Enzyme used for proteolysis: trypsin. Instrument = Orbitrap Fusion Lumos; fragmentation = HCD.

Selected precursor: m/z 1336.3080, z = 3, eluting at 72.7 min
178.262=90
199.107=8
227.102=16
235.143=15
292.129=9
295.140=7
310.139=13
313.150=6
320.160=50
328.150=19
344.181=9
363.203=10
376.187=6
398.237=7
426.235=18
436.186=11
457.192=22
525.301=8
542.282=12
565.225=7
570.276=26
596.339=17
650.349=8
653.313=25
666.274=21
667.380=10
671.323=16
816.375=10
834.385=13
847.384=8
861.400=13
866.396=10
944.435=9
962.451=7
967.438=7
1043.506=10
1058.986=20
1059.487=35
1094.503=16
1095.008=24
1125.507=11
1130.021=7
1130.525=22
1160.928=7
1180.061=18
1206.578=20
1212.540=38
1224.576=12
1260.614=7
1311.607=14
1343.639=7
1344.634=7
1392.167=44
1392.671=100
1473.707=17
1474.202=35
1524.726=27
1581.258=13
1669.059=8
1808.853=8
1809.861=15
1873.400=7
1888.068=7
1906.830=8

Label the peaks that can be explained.
436.186 is y(3) +C(pam)DK; 565.225 is y(4) +E; 666.274 is y(5) +T; 866.396 is y(7) +SI; 967.438 is y(8) +T; 1125.507 is y(10) +SA; 1212.540 is y(11) +S; 1311.607 is y(12) +V; 1906.830 is y(17); 1058.986 is y(19)++ +PL; 1094.503 is y(20)++ +A; 1130.021 is y(21)++ +A; 1343.639 is y(25)++; 1392.167 is y(26)++ +P; 1473.707 is y(27)++ +Y; 1808.853 is y(33)++; 320.160 is b(3) +VYG; 847.384 is b(8); 1224.576 is b(11) +LTY; 1873.400 is b(35)++; 1043.506 is b(10)-H2O; 1206.578 is b(11)-H2O; 235.143 is a(2); 292.129 is internal-YGA; 295.140 is internal-PTN-H2O; 310.139 is internal-PET-H2O; 313.150 is internal-PTN; 328.150 is internal-PET; 344.181 is internal-TEL; 398.237 is internal-NIVA; 426.235 is internal-PTNI; 457.192 is internal-PETE; 525.301 is internal-PTNIV; 570.276 is internal-PETEL; 596.339 is internal-PTNIVA; 671.323 is internal-PETELT; 1059.487 is y(19)++ M+1; 1095.008 is y(20)++ M+1; 1392.671 is y(26)++ M+1; 1474.202 is y(27)++ M+1

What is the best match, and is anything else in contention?
VYGAPETELTYPTNIVAAPLAEEEHVSSATSITEC(pam)DK - high, 90%